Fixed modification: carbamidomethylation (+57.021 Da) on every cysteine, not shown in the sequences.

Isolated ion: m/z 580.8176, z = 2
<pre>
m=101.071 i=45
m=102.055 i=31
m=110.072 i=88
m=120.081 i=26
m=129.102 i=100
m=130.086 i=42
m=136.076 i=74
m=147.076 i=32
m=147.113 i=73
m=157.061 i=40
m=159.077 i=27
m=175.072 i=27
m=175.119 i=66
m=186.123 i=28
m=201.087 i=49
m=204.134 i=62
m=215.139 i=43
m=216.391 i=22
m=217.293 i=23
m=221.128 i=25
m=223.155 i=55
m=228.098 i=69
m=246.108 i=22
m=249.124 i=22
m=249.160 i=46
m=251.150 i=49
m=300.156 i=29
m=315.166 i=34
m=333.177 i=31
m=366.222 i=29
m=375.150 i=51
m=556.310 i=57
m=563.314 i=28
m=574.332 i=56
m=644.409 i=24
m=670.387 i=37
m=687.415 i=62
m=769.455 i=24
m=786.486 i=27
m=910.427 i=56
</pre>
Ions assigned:
y1	147.113
y5	574.332
y6	687.415
y7	786.486
b2	175.072
b3	246.108
b4	375.150
y1-18	129.102
y1-17	130.086
y6-17	670.387
y7-17	769.455
b2-18	157.061
b3-18	228.098
a2	147.076
int AEV	300.156
immonium Q	101.071
immonium E	102.055
Ranking:
1. SSAEVIAQAR[+0.9840]K - 0.75
2. SSAEVIAQ[+0.9840]ARK - 0.15
The fragments leave the site open.
Measured neutral mass: 1159.621 Da

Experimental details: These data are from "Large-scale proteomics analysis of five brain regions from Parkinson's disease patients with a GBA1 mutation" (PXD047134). Organism of origin: Homo sapiens. Non-targeted proteomics of post-mortem brain tissue from Parkinson's disease patients with a GBA1 mutation, idiopathic Parkinson's disease patients and matched controls. The study asks how protein levels and pathways differ between these groups across five brain regions. Conditions of this sample: material: brain tissue; clinical group: idiopathic Parkinson's disease. The protein sample was treated with trypsin for digestion. Instrument and fragmentation method: Q Exactive HF, HCD.